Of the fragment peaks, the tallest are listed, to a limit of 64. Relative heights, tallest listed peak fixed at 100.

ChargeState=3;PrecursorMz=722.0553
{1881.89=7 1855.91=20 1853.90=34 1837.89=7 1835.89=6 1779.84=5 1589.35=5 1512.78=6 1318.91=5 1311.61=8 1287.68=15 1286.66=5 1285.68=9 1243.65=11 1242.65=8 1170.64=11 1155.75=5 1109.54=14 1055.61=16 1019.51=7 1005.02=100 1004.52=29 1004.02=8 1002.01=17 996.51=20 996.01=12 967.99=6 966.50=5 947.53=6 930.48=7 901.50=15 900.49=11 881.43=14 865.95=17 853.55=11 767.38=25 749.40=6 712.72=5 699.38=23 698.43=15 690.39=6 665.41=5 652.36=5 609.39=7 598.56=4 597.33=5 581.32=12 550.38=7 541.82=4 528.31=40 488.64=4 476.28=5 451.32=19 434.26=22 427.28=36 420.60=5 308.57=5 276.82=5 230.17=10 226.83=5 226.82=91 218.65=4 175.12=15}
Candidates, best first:
* (tmtpro)-EFADNLDSDFK(tmtpro)VR | 0.99
Mods: a TMTpro tag on the N-terminus and a TMTpro tag on K11
Molecular formula: C84[13C]14H152N20[15N]4O30
Bond coverage: 9 of 12
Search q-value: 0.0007
Observed mass: 2163.144 Da
Residues whose order the peaks leave open: S8-D9, F10-V12
Fragment assignments:
175.12 y1
853.55 y4
427.28 y4++
1055.61 y6
528.31 y6++
1170.64 y7
1512.78 y10
865.95 y12++
434.26 b1
581.32 b2
652.36 b3
767.38 b4
881.43 b5
1109.54 b7
476.28 y5-NH3++

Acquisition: Protease: trypsin. Data were collected on Orbitrap Fusion Lumos.